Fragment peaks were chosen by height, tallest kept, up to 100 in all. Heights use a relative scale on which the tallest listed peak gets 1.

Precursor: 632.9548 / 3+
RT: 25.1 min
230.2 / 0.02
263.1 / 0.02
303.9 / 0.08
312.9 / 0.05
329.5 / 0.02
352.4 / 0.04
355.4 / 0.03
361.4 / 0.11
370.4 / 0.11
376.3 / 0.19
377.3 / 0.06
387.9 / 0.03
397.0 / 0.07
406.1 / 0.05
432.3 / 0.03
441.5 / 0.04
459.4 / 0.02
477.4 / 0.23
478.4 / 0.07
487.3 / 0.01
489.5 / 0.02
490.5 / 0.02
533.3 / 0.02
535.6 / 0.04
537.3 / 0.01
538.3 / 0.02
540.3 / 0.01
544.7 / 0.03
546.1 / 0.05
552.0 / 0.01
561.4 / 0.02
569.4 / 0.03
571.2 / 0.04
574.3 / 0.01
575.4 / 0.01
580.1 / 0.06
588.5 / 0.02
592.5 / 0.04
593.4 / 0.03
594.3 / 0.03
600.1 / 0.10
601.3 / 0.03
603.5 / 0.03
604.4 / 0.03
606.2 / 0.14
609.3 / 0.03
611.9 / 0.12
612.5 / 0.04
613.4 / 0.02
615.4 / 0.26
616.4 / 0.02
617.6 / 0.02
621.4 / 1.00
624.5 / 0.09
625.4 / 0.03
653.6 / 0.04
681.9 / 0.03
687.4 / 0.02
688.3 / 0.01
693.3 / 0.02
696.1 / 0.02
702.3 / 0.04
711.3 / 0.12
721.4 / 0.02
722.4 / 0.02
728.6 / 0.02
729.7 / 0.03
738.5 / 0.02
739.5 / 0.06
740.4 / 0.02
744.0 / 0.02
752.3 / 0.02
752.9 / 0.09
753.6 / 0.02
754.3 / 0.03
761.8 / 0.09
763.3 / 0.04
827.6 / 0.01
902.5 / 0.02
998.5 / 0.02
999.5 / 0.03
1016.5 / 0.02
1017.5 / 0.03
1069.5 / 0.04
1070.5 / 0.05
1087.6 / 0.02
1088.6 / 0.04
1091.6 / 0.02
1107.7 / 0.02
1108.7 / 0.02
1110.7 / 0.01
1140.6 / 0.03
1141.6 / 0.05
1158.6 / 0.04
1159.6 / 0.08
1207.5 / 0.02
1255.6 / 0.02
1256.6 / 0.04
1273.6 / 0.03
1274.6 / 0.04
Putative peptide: EDQYDHLDAADM(ox)TK(tmt)
P(correct): 0.99
Modified residues: oxidation on M12 and a TMT 6/10/11-plex tag on K14; Molecular formula: C76[13C]4H122N19[15N]O31S; Monoisotopic mass: 1895.8410 Da; Precursor error: +0.8 ppm; Intensity explained: 21%; Bonds covered: 5 of 13; Source protein: Heat shock 70 kDa protein 4 (HSPA4, P34932); Residues whose order the peaks leave open: E1-A9
Annotation:
370.4 y4^2+
376.3 y1
377.3 y1 iso1
459.4 y2-H2O
477.4 y2
478.4 y2 iso1
624.5 y3
625.4 y3 iso1
711.3 b12^2+
739.5 y4
740.4 y4 iso1
1087.6 b9
1140.6 b10-H2O
1158.6 b10
1273.6 b11

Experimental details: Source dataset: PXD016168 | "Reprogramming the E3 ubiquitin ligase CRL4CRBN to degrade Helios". Sample origin: Homo sapiens. Experimental condition: run type: fraction series; strain: Jurkat; material: cells; health: T-cell acute lymphoblastic leukemia cell line; time: 4 hours; tmt channels: vehicle (DMSO) x3, ALV1 1 µM, ALV2 1 µM; fraction: 21. Proteins were subjected to digestion with trypsin. Acquisition: CID on Orbitrap Fusion Lumos. Low-resolution MS/MS; allow 0.5 m/z on fragment masses.